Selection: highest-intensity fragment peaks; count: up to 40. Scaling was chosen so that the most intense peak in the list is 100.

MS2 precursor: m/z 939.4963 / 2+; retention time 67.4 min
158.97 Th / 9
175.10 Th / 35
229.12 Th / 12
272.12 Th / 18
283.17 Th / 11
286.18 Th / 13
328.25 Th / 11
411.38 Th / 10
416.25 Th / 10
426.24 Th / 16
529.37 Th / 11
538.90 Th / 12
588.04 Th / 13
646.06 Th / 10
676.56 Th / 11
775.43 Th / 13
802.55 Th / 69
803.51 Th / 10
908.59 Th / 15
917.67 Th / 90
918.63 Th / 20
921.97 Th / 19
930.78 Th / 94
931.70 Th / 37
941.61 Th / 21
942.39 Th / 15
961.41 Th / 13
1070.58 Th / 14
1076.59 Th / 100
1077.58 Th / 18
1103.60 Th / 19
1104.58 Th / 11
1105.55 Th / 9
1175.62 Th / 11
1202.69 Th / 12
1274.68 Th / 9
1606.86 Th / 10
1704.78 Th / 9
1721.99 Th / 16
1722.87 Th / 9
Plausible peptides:
1. RDTTTTVWDVVSATVAR (confidence 0.90)
Precursor error: +7.3 ppm
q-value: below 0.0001
Protein's organism: Homo sapiens
Order taken from the database: S12-A16
Labelled peaks:
175.10  y1 +R
802.55  y8
917.67  y9 +D
1103.60  y10 +W
1202.69  y11 +V
1606.86  y15
1721.99  y16 +D
272.12  b2 +RD
676.56  b6
775.43  b7 +V
961.41  b8 +W
1076.59  b9 +D
538.90  b9(2+)
1175.62  b10 +V
1274.68  b11 +V
229.12  y2-17
328.25  y3-17
1704.78  y16-17
930.78  precursor-18(2+)
158.97  imm W
803.51  y8 isotope
918.63  y9 isotope
1077.58  b9 isotope
1104.58  y10 isotope
1722.87  y16 isotope

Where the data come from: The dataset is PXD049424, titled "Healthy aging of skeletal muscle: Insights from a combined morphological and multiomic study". The sample was obtained from Homo sapiens. Experimental condition: material: skeletal muscle biopsy; clinical group: healthy (no neuromuscular disorder); extract: whole tissue protein lysate, tryptic digest. Proteins were digested with trypsin. Fragmentation by HCD; spectra measured on Orbitrap Fusion Lumos. Fragment tolerance: 0.5 m/z.